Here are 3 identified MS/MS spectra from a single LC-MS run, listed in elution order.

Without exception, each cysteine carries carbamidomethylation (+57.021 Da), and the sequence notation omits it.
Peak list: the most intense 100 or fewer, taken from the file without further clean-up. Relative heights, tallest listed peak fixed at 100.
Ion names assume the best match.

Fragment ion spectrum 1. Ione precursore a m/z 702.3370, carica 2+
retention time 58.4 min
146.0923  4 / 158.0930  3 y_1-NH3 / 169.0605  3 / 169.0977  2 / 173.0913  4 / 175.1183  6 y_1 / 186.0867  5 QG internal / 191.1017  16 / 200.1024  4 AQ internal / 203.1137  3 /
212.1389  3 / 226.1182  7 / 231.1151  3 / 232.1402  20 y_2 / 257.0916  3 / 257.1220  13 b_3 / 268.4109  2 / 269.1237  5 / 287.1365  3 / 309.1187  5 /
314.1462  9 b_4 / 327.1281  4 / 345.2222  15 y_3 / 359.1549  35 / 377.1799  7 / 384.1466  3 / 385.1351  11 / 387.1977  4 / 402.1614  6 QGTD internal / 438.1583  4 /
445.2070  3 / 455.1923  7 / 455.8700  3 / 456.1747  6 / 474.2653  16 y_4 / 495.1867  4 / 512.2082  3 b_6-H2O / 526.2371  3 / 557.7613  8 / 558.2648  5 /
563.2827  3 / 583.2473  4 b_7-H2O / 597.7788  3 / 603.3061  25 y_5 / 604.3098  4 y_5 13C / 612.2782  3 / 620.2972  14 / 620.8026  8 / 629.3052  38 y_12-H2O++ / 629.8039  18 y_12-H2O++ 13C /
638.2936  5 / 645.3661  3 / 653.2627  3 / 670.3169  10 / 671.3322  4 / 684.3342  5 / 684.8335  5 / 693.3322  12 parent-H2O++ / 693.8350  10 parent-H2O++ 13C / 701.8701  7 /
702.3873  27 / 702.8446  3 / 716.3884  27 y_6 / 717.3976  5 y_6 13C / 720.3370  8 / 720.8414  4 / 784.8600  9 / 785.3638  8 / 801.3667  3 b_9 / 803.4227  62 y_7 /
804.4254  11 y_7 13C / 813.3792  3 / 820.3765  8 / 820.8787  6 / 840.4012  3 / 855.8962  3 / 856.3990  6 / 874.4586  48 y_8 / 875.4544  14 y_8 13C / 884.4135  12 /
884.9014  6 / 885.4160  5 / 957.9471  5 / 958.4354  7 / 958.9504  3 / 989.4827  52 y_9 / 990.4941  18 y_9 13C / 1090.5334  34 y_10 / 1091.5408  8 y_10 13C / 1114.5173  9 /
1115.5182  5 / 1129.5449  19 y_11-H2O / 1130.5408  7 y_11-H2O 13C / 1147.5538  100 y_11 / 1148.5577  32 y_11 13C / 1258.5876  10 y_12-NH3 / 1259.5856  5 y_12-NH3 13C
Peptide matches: {"GAQGTDASLEELGR": "99%"}
PTMs: none
Bonds covered: 11 of 13
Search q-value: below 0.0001

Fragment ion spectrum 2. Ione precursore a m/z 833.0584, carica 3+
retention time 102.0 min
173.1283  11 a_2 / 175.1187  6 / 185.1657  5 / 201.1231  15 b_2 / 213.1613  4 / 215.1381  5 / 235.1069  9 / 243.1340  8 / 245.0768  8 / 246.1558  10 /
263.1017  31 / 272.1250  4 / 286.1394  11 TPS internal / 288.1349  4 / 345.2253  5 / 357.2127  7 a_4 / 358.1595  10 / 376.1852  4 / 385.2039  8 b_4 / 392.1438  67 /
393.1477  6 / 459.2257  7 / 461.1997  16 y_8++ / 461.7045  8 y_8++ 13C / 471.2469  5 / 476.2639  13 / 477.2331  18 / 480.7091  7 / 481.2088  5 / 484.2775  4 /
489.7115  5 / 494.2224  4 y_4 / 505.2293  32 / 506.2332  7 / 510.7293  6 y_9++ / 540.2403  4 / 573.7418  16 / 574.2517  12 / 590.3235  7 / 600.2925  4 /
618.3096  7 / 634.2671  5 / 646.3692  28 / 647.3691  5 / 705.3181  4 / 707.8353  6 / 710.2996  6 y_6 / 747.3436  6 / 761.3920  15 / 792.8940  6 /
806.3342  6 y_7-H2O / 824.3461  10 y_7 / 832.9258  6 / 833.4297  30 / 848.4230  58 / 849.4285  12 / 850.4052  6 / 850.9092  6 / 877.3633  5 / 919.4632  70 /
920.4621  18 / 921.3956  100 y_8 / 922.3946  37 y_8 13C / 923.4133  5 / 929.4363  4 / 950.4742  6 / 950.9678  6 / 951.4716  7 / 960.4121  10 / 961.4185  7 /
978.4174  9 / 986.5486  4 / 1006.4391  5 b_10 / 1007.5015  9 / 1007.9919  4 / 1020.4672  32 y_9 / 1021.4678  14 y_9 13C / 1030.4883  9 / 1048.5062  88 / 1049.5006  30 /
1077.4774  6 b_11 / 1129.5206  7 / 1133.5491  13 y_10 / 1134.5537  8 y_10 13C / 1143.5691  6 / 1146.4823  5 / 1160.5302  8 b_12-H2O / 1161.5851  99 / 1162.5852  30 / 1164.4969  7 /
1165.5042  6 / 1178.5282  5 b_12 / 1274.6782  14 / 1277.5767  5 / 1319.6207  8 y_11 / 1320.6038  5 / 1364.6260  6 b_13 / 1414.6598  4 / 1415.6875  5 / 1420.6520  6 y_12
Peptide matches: {"VTPSDSSGFQATWIVPNSEDMTK": "90%"}
PTMs: none
Bonds covered: 11 of 22
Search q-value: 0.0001
Looks chimeric with: FDEILEASDGIMVAR, charge 2, m/z 833.40; its peaks: y_1 175.1187, y_2 246.1558, b_2 263.1017, y_3 345.2253, b_3 392.1438, y_4 476.2639, b_4 505.2293, b_5 618.3096, y_6 646.3692, y_7 761.3920, y_8 848.4230, y_9 919.4632, y_10 1048.5062, y_11 1161.5851, y_12 1274.6782

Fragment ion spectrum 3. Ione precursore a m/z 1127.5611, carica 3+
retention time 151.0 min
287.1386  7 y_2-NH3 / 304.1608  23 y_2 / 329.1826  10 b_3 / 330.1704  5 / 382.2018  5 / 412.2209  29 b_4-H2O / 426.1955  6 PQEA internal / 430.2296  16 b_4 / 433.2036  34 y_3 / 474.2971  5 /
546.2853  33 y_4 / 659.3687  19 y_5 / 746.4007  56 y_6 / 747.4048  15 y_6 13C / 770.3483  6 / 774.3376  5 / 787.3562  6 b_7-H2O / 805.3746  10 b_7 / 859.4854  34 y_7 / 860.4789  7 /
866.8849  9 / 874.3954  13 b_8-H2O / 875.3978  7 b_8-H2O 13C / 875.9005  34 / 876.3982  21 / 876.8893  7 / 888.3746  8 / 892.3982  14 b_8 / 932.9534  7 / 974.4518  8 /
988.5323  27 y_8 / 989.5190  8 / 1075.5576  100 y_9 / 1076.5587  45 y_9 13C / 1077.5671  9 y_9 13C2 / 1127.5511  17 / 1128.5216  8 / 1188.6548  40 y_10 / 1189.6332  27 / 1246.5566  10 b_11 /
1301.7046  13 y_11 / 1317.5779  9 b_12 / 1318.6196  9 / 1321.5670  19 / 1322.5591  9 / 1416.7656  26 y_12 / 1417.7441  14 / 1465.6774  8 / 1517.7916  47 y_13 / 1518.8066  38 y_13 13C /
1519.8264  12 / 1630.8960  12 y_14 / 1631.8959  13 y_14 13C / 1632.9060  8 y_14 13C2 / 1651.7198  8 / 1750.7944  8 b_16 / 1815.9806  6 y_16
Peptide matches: {"VQTTPDYSPQEAFTNAITDLISELSLLEER": "99%"}
PTMs: none
Bonds covered: 20 of 29
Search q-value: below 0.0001
From protein: DNA-directed RNA polymerase II subunit RPB11-a (LOC100766101, A0A061I9R5)

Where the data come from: Sample: Cricetulus griseus. The sample: strain: CHO-K1 (monoclonal antibody producing); material: cells; medium: SFM-II; treatment: temperature shift to 31 °C. The sample was digested using trypsin. Spectra were recorded on Orbitrap Eclipse using HCD fragmentation.